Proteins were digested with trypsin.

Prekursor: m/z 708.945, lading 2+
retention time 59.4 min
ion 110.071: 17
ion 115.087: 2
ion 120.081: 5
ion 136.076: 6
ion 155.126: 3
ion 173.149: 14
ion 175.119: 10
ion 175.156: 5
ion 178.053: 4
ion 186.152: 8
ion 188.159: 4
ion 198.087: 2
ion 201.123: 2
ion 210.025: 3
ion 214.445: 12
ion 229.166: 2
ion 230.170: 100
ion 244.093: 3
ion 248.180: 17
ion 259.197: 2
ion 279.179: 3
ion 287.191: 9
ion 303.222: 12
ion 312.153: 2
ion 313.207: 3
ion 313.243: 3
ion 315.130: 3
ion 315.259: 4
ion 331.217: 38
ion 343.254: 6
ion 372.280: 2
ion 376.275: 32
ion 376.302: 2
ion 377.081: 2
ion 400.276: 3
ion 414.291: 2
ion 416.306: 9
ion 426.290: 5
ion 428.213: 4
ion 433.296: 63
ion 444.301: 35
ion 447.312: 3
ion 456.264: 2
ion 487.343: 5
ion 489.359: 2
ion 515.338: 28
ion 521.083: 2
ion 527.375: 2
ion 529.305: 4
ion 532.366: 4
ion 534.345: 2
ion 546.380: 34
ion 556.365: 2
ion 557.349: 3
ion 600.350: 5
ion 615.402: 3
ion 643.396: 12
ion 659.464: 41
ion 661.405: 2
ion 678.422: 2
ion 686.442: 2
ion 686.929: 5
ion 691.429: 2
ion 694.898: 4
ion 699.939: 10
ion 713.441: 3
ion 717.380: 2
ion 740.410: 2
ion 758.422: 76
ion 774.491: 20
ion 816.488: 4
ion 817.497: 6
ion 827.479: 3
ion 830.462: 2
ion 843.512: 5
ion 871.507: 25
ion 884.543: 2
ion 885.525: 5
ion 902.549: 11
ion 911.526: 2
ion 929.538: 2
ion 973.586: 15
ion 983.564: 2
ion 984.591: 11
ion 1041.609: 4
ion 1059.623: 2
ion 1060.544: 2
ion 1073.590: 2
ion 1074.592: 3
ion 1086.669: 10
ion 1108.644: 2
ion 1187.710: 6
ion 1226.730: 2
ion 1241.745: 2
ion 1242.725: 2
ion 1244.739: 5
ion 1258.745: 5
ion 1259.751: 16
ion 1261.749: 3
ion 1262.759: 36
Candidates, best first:
- (tmt)-TLAQDILGK(tmt) (prob. 0.99)
Modified residues: a TMT 6/10/11-plex tag on the N-terminus and a TMT 6/10/11-plex tag on K9
Formula: C58[13C]8H115N13[15N]2O18
Intensity explained: 66%
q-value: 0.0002
Observed mass: 1415.875 Da
Peak labels:
230.170,cleaved tag
244.093,int. QD
303.222,a1
315.130,int. AQD
331.217,b1
376.275,y1
416.306,a2
426.290,b2-H2O
428.213,int. LAQD
433.296,y2
444.301,b2
487.343,a3
515.338,b3
546.380,y3
615.402,a4
643.396,b4
659.464,y4
699.939,parent-H2O 2+
740.410,b5-H2O
758.422,b5
774.491,y5
843.512,a6
871.507,b6
884.543,y6-H2O
885.525,y6-NH3
902.549,y6
973.586,y7
984.591,b7
1041.609,b8
1086.669,y8
Likely also present: (tmt)-LAADLNTVLTR, charge 2, m/z 708.43; its peaks: y1 175.119, b2 414.291, b4 600.350, b5 713.441, y7 816.488, b6 827.479, y10 1073.590